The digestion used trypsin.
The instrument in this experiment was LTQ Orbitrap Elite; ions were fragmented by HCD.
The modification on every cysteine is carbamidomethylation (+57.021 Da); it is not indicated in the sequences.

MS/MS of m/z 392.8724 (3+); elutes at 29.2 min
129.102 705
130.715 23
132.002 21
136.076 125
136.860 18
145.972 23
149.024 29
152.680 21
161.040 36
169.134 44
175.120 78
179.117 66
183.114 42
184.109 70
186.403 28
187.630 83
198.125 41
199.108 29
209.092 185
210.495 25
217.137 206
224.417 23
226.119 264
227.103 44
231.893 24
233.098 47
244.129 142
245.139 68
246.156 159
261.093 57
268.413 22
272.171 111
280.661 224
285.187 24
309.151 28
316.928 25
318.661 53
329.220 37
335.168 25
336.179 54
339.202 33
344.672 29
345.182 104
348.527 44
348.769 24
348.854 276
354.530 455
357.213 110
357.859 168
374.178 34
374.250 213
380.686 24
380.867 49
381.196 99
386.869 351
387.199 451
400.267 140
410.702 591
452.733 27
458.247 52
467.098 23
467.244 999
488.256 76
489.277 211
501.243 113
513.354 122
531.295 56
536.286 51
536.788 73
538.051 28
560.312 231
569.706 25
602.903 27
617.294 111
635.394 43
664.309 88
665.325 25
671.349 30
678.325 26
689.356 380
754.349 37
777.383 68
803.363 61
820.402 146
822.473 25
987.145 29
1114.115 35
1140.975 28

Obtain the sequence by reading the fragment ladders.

For precursor m/z 392.8724 and charge 3+: neutral mass 1175.595 Da.

y series, reading in from the C-terminus, initial value water plus a proton (19.018):
y1 175.120: +156.102 = R
y2 246.156: +71.036 = A
y3 374.250: +128.094 = K
y4 489.277: +115.027 = D
y5 560.312: +71.035 = A
y6 689.356: +129.044 = E
y7 820.402: +131.046 = M
Last y ion to whole peptide (MH+): 356.20 = residues not identified by this step

b ions read from the N-terminal end; the starting point is a proton (1.007):
b2 244.129: +243.122 = a gap that may be D + K, or R + S (this step gives no order)
b3 357.213: +113.084 = L/I
b4 488.256: +131.043 = M
b5 617.294: +129.038 = E
b 803.363: +186.069 = a gap that may be W, or A + D, or E + G (this step gives no order)
From the end of the b ladder to the whole peptide (MH+, less water): 355.23 = residues not identified by this step

Sequence with mass gaps: <gap 243.122>LMEADKAR. Any L could be I.

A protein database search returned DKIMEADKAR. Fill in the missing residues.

243.122 Da is DK, whose residues add up to 243.122.
Whole peptide: calculated 1175.597 Da, measured 1175.595.

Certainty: 99%
Ion assignments: y1 = 175.120 | y3-NH3 2+ = 179.117 | y3 2+ = 187.630 | b2-H2O = 226.119 | b2-NH3 = 227.103 | b2 = 244.129 | y4 2+ = 245.139 | y2 = 246.156 | internal-ME = 261.093 | y5 2+ = 280.661 | b5 2+ = 309.151 | a3 = 329.220 | y6-H2O 2+ = 336.179 | b3-H2O = 339.202 | b6 2+ = 344.672 | y6 2+ = 345.182 | y9 3+ = 354.530 | b3 = 357.213 | y3 = 374.250 | p-H2O 3+ = 386.869 | p-NH3 3+ = 387.199 | y7 2+ = 410.702 | y8 2+ = 467.244 | b4 = 488.256 | y4 = 489.277 | y9 2+ = 531.295 | y5 = 560.312 | b5 = 617.294 | y6-H2O = 671.349 | y6 = 689.356 | b7 = 803.363 | y7 = 820.402